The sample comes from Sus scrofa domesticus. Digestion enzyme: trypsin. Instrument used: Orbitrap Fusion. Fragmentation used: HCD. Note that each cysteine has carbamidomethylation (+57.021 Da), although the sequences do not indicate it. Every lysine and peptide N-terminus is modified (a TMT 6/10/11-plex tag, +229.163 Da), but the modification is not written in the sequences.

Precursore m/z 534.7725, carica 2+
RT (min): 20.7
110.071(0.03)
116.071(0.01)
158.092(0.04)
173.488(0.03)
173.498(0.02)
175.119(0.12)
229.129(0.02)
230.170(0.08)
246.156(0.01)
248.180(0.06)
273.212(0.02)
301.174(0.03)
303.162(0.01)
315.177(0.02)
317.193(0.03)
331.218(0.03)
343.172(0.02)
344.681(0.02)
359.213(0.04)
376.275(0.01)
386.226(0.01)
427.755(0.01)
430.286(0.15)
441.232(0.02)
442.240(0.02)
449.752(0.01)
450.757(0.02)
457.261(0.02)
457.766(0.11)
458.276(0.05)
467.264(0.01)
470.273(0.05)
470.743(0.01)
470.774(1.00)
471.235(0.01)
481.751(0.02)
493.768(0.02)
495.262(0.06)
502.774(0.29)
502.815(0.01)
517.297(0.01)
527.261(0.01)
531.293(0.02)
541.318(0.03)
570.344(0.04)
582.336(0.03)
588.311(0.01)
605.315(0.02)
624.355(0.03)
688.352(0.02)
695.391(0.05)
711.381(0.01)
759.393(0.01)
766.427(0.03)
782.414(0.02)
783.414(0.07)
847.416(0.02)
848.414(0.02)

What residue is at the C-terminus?
Arginine (R)

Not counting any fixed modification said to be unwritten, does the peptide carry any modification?
Yes, namely oxidation on M3 and oxidation on M4.

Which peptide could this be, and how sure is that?
  EVM[+15.9949]M[+15.9949]AAR (confidence 99%)

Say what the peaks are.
{"y1": 175.119, "y2": 246.156, "y3": 317.193, "b1": 359.213, "b2": 458.276, "b3": 605.315, "y1-NH3": 158.092, "y2-NH3": 229.129, "b3-CH4SO": 541.318, "b4-CH4SO": 688.352, "b5-CH4SO": 759.393, "a1": 331.218, "a2": 430.286, "precursor-CH4SO++": 502.774, "intact tag": 230.170}

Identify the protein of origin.
Cytochrome c oxidase subunit 5B, mitochondrial (COX5B, Q5S3G4), residues 50 to 56.

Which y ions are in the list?
y1, y2 and y3.

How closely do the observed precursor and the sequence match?
The deviation from the calculated m/z of 534.7726 is -0.2 ppm.

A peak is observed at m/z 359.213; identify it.
m/z: 359.213 | Ion: b1 | Description: the first residue (E), charge 1+